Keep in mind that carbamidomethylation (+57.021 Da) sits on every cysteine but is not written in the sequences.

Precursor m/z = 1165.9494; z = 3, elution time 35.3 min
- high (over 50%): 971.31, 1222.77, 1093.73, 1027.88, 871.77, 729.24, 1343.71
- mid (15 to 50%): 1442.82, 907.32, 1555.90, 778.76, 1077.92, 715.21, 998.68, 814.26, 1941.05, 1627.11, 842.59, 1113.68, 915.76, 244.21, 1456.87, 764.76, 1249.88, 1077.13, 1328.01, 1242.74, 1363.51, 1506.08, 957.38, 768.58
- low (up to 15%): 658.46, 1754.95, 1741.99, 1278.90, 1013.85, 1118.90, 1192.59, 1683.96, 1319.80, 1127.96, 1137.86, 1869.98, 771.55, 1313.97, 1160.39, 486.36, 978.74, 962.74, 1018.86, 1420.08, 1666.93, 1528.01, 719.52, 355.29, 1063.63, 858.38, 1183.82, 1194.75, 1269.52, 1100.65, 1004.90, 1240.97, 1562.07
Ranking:
* LLSQIGRPIDEPHVADAQLVTEDGVALGDIEPK, confident
PTMs: none; Mass error: +0.2 ppm; Share of listed intensity explained: 84%; Bond coverage: 19 of 32; Precursor neutral mass: 3494.826 Da; Stretches of unproven order: L1-R7, P8-I9, V14-A15, Q18-L19, G24-V25, G28-D29, I30-E31, P32-K33
Fragment ions: y19++ or b18++ (971.31), b11 (1222.77), b10 (1093.73), b19++ (1027.88), b16++ (871.77), b13++ (729.24), y13 (1343.71), y14 (1442.82), b17++ (907.32), y15 or b14 (1555.90), b14++ or y15++ (778.76), y10 (998.68), b15++ (814.26), y19 or b18 (1941.05), b31++ or b15 (1627.11), y8 or y16++ (842.59), y11 (1113.68), y2 (244.21), b13 (1456.87), b23++ (1249.88), b20++ (1077.13), b25++ (1328.01), y12 (1242.74), b26++ (1363.51), b29++ (1506.08), b7 (768.58), y6 (658.46), y17 (1754.95), b16 (1741.99), b21-H2O++ (1118.90), b22++ (1192.59), y16 (1683.96), b12 (1319.80), b21++ (1127.96), y22++ (1137.86), y18 (1869.98), y7 (771.55), prec-H2O+++ (1160.39), y4 (486.36), b9 (978.74), b19-H2O++ or y29+++ (1018.86), b27++ (1420.08), y3-H2O (355.29), a11 (1194.75), b23-H2O++ (1240.97)

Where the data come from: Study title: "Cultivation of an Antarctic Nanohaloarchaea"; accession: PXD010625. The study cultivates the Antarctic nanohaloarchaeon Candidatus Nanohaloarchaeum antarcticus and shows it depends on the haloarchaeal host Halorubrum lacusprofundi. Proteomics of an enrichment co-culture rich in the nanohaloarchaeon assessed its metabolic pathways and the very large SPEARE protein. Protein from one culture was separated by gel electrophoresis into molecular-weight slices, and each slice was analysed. Experimental condition: run type: fraction series; organism: Candidatus Nanohaloarchaeum antarcticus with Halorubrum lacusprofundi (enrichment co-culture); material: cells (whole cell protein extract); extract: SDS-PAGE gel slice, in-gel trypsin digest; fraction: gel slice 52-95 kDa. enzyme=trypsin. The measurements were made on Orbitrap Fusion Lumos. Fragment m/z values are accurate only to about 0.5.